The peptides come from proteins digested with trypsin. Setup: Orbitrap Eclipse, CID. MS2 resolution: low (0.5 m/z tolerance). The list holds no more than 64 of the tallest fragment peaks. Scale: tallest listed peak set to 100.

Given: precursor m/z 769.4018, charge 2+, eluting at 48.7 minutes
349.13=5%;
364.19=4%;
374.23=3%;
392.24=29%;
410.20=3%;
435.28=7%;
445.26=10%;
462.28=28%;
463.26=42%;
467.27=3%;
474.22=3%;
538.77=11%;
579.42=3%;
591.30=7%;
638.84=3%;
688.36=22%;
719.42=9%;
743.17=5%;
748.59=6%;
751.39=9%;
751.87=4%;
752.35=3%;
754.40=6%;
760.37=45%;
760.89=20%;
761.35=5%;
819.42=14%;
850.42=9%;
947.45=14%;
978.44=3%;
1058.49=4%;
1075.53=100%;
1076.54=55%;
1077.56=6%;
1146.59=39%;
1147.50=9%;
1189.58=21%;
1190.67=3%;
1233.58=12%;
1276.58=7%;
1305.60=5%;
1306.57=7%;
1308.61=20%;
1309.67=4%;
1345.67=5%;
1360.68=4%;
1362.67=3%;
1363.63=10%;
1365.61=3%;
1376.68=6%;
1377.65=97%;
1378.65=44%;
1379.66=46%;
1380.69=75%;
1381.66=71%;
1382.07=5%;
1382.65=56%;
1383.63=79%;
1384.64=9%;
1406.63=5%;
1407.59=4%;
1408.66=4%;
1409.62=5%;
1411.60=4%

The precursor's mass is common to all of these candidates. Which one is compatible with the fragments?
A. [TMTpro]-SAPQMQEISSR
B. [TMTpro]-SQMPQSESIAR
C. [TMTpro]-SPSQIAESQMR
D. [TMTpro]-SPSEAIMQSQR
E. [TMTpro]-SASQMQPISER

Answer: A

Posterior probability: 99%
Fragment matches:
mz,ion
349.13,y3
462.28,y4
591.30,y5
719.42,y6
850.42,y7
978.44,y8
1075.53,y9
1146.59,y10
392.24,b1
463.26,b2
688.36,b4
819.42,b5
947.45,b6
1189.58,b8
1276.58,b9
1363.63,b10
1345.67,b10-H2O
364.19,a1
435.28,a2
445.26,b2-H2O or y4-NH3
760.37,parent-H2O++
1147.50,y10 isotope
1190.67,b8 isotope